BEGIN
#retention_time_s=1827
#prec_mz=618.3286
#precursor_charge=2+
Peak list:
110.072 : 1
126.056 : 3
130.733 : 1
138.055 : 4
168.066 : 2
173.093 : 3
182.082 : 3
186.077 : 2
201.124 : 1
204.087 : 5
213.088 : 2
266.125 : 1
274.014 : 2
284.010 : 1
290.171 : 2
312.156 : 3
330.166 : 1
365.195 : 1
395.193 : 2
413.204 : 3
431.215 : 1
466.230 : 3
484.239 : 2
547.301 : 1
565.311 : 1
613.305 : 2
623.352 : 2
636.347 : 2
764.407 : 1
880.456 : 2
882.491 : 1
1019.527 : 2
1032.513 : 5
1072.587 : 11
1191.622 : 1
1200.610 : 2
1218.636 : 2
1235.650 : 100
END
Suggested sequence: AQRQEIRTAY [fairly high]
Modifications: none
Chemical formula: C52H86N18O17
Backbone bonds with an ion: 4 of 9
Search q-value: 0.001
Protein match: Annexin A4 (ANXA4, P09525)
Position in protein: 47-56
Taxon: Homo sapiens
Interpreted peaks: 182.08 is y1 | 613.31 is b5 | 623.35 is y5 | 880.46 is y7 | 882.49 is b7 | 1019.53 is y8-NH3 | 1235.65 is prec

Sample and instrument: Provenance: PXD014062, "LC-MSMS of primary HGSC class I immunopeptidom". The sample derives from Homo sapiens. Conditions of this sample: material: ovarian tumor tissue; clinical group: high-grade serous ovarian carcinoma; extract: MHC class I immunoprecipitated peptides (W6/32). The analysis was done without digesting the sample with a protease. The experiment used Q Exactive HF as its mass spectrometer.